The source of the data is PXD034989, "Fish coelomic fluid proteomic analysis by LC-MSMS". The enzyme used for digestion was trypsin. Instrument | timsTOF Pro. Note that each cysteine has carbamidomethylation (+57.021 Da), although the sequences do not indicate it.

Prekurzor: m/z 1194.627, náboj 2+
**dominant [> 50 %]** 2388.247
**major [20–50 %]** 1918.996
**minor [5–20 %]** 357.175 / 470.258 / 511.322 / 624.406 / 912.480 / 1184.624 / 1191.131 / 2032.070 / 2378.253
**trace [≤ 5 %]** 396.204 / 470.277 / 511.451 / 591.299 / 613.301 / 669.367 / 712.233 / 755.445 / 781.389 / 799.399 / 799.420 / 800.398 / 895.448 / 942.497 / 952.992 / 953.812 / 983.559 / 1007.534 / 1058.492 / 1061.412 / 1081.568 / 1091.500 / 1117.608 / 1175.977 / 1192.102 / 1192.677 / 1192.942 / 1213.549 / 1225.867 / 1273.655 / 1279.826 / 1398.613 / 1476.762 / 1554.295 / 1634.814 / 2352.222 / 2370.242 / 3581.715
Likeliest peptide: NLEIPTMISTTGFDIMLPGLPK
Confidence: 0.90
Theoretical neutral mass: 2387.2480 Da | Intensity explained: 74% | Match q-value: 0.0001 | Measured neutral mass: 2387.239 Da | Order not shown by the fragments: N1-E3, P5-M7, S9-F13, D14-I15, P18-K22
Assignments: 357.175 -> b3, 470.258 -> b4, 511.322 -> y5, 624.406 -> y6, 755.445 -> y7, 781.389 -> b7-H2O, 799.399 -> b7, 800.398 -> b7 M+1, 895.448 -> b8-NH3, 912.480 -> b8, 983.559 -> y9, 1007.534 -> y19-H2O 2+, 1476.762 -> y14, 1918.996 -> y18, 2032.070 -> y19, 2388.247 -> parent